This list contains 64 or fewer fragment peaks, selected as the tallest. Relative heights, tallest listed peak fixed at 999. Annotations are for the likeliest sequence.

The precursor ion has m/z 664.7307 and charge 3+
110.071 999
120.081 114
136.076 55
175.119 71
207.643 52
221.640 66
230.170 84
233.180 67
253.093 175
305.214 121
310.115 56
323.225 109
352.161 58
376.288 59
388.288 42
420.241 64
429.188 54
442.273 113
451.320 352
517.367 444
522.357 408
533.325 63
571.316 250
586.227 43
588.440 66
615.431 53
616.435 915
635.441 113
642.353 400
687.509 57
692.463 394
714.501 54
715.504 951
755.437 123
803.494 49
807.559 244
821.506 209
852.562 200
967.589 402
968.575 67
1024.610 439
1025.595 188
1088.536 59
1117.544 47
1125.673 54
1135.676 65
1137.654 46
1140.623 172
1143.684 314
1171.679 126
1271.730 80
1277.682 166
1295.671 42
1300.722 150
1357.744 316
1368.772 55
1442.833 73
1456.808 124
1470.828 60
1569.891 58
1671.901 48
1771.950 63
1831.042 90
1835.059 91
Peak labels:
mz,ion
451.320,y1
522.357,y2
635.441,y3
692.463,y4
821.506,y5
968.575,y6
1025.595,y7
1140.623,y8
1277.682,y9
517.367,b2
616.435,b3
715.504,b4
852.562,b5
967.589,b6
1024.610,b7
1171.679,b8
1300.722,b9
1357.744,b10
1470.828,b11
803.494,y5-H2O
376.288,a1
588.440,a3
687.509,a4
1143.684,a8
1442.833,a11
253.093,int HD
310.115,int HDG
352.161,int VHD
110.071,imm(H)
120.081,imm(F)
305.214,cleaved tag
Best hit: (+304.21)-VLVVHDGFEGLAK(+304.21) (confidence 99%)
Mods: a TMTpro tag on the N-terminus and a TMTpro tag on K13
Calculated monoisotopic mass: 1991.1701 Da
Precursor error: +0.1 ppm
Intensity explained: 74%
Bonds covered: 11 of 12
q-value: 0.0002

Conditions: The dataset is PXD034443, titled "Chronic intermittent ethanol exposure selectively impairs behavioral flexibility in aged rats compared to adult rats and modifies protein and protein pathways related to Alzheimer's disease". Source organism: Rattus norvegicus. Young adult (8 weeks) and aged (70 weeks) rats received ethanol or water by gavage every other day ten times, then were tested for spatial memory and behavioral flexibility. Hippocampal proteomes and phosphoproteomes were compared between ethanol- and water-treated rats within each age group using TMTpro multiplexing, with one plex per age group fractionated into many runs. Conditions of this sample: material: hippocampus; time: aged (70 weeks old at start); tmt mix: ethanol gavage and water gavage rats; fraction: 11. Protein cleavage by trypsin. The instrument was Q Exactive HF.